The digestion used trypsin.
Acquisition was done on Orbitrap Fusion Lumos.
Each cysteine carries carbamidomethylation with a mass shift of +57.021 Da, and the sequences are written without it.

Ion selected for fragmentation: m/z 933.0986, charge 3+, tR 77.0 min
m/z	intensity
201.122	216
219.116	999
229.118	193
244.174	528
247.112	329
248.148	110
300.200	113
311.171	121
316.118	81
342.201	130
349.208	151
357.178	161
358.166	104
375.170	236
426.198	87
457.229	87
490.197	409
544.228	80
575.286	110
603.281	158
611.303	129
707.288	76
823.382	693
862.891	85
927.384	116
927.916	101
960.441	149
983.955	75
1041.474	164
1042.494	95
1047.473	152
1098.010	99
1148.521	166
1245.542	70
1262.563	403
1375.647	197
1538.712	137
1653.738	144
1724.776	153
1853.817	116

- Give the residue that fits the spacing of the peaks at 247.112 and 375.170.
  The spacing of 128.058 matches glutamine (Q), whose residue mass is 128.059.

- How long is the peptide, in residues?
  The peptide has 24 residues.

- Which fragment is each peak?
  349.208 [y3+], 611.303 [y5+], 823.382 [y7+], 960.441 [y8+], 1047.473 [y9+], 1148.521 [y10+], 1262.563 [y11+], 1375.647 [y12+], 1538.712 [y13+], 1653.738 [y14+], 1724.776 [y15+], 862.891 [y15++], 1853.817 [y16+], 983.955 [y17++], 1041.474 [y18++], 1098.010 [y19++], 247.112 [b2+], 375.170 [b3+], 490.197 [b4+], 603.281 [b5+], 1245.542 [y11-NH3+], 311.171 [b3-CH4SO+], 426.198 [b4-CH4SO+], 219.116 [a2+], 575.286 [a5+], 201.122 [internal DL-CO], 229.118 [internal DL], 342.201 [internal DLI], 357.178 [internal QDL], 457.229 [internal DLID]

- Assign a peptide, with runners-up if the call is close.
  M[Oxidation]VQDLIDIEADYINTSHPDFDTTK 99%

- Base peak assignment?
  Ion a2+ is the peak at m/z 219.116: the first 2 residues (MV), charge 1+, minus CO.